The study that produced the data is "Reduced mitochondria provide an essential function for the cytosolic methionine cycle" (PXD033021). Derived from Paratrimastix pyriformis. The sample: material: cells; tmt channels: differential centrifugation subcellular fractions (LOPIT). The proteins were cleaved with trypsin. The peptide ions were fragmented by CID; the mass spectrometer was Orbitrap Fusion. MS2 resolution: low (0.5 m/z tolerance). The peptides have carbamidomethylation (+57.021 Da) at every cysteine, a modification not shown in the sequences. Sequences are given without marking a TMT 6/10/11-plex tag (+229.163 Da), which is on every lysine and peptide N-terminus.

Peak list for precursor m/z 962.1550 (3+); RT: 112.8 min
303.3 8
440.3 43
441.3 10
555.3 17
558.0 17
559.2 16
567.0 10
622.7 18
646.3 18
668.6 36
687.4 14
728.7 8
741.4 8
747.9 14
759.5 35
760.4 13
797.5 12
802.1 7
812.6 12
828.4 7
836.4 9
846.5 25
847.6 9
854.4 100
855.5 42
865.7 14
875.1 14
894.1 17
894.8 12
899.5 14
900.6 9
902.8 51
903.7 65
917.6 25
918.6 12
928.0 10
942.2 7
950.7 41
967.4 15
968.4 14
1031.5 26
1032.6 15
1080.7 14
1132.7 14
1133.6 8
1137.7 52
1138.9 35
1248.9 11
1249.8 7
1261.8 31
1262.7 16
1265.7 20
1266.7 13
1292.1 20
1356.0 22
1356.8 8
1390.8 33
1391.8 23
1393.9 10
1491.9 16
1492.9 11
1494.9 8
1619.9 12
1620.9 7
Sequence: ESLSLSANTEETQQGILGELDHQR 99%
Mods: only the fixed ones | Calculated monoisotopic mass: 2883.4413 Da | Share of listed intensity explained: 81% | Cleavages seen: 20 of 23 | Protein: t-SNARE coiled-coil homology domain-containing protein (PAPYR_3298, A0ABQ8UV71) | Protein positions: 51-74 | Organism: Paratrimastix pyriformis | Observed mass: 2883.443 Da | Order not fixed by the main ion series: E1-S4
Peak labels: 854.4 (y7) | 1137.7 (y10) | 902.8 (b15 2+) | 440.3 (y3) | 855.5 (y7 isotope) | 950.7 (b16-H2O 2+) | 668.6 (y5) | 1138.9 (y10 isotope) | 759.5 (b5) | 1390.8 (b11) | 1261.8 (b10) | 1031.5 (b8) | 917.6 (b7) | 846.5 (b6) | 1391.8 (b11 isotope) | 1356.0 (b23 2+) | 1292.1 (b22 2+) | 1265.7 (y11) | 646.3 (b4) | 894.1 (b15-H2O 2+) | 555.3 (y4) | 1262.7 (b10 isotope) | 1491.9 (b12) | 1032.6 (b8 isotope) | 967.4 (y8) | 1132.7 (b9) | 865.7 (b14-H2O 2+) | 747.9 (y13 2+) | 899.5 (b7-H2O) | 1080.7 (y9) | 760.4 (b5 isotope) | 1266.7 (y11 isotope) | 812.6 (y14 2+) | 1619.9 (b13) | 797.5 (y6) | 918.6 (b7 isotope) | 1492.9 (b12 isotope) | 567.0 (b9 2+) | 1393.9 (y12) | 441.3 (y3 isotope) | 847.6 (b6 isotope) | 900.6 (b7-H2O isotope) | 836.4 (y7-H2O) | 1494.9 (y13) | 303.3 (y2) | 1133.6 (b9 isotope) | 1620.9 (b13 isotope) | 828.4 (b6-H2O)